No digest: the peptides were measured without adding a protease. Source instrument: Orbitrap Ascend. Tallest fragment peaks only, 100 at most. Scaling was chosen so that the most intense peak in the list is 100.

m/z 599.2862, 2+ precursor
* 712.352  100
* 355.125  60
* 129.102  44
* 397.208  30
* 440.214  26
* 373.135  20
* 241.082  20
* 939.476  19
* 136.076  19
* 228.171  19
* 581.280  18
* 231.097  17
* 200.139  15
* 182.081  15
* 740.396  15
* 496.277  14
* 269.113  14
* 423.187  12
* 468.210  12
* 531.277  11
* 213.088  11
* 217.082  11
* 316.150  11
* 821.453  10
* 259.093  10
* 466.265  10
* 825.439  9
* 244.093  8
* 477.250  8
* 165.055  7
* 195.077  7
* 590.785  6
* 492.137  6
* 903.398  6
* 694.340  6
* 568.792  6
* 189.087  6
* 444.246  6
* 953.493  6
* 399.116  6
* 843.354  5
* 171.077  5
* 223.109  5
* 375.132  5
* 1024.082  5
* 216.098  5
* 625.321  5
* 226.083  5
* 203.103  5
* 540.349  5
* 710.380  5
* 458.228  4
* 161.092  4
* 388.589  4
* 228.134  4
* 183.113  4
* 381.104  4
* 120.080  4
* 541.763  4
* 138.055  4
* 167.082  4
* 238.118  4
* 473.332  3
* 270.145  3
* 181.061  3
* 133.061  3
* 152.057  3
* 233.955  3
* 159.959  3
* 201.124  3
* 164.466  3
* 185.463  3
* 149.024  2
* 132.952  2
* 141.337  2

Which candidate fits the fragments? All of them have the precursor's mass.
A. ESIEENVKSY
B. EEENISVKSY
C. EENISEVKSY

C, namely EENISEVKSY. b and y ions matched to peaks: 5 for A, 6 for B and 10 for C.

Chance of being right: 0.99
Fragment assignments: y6 at 712.352; b3-H2O at 355.125; y3 at 397.208; b3 at 373.135; b2-H2O at 241.082; y8 at 939.476; imm. Y at 136.076; internal VK at 228.171; a2 at 231.097; internal NI-CO at 200.139; y1 at 182.081; y4 at 496.277; y2 at 269.113; b4-H2O at 468.210; internal SE at 217.082; internal SEV at 316.150; b2 at 259.093; y7 at 825.439; internal EN at 244.093; y6-H2O at 694.340; internal SE-CO at 189.087; internal SEVK at 444.246; internal EN-CO at 216.098; y5 at 625.321; internal EN-H2O at 226.083; internal NI at 228.134; internal IS-H2O at 183.113; internal IS at 201.124